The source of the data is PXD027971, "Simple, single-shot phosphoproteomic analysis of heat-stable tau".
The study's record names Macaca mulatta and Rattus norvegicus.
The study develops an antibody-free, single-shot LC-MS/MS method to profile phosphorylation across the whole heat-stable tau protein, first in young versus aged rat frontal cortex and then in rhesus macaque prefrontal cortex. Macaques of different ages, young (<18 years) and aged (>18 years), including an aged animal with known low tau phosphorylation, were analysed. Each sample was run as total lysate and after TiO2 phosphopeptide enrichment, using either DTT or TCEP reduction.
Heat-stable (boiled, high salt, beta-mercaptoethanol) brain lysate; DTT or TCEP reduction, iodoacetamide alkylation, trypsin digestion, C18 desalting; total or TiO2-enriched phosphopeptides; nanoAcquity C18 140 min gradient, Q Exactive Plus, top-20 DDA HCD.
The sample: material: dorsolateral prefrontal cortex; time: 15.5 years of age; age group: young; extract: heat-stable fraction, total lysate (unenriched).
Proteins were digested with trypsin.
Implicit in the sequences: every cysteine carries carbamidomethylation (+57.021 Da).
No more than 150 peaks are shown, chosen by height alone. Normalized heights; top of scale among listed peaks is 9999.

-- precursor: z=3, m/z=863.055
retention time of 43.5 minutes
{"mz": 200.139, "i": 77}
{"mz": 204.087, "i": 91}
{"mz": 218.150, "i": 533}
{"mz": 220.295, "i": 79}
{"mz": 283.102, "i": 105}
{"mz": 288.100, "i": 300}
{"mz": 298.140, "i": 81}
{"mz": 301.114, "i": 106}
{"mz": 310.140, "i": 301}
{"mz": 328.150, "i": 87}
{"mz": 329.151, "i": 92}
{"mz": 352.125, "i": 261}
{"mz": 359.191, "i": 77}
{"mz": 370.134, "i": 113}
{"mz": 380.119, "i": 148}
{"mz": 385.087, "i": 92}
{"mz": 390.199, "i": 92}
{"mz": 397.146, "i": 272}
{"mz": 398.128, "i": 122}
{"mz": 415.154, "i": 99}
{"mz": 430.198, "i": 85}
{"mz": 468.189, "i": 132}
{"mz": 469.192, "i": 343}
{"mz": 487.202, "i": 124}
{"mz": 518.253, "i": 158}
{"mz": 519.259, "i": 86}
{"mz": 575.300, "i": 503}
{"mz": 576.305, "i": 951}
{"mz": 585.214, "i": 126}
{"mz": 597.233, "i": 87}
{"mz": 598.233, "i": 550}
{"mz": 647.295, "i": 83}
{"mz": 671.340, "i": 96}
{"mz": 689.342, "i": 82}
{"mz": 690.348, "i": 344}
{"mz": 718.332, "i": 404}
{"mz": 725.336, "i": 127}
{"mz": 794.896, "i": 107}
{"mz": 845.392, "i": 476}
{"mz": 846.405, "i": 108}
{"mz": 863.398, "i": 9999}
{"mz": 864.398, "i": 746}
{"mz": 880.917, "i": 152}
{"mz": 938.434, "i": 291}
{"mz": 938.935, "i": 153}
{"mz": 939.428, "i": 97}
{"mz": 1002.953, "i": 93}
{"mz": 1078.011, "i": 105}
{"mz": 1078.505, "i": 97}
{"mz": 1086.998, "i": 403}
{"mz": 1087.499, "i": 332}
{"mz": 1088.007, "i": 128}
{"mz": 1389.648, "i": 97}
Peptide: unidentified
Neutral mass: 2586.143 Da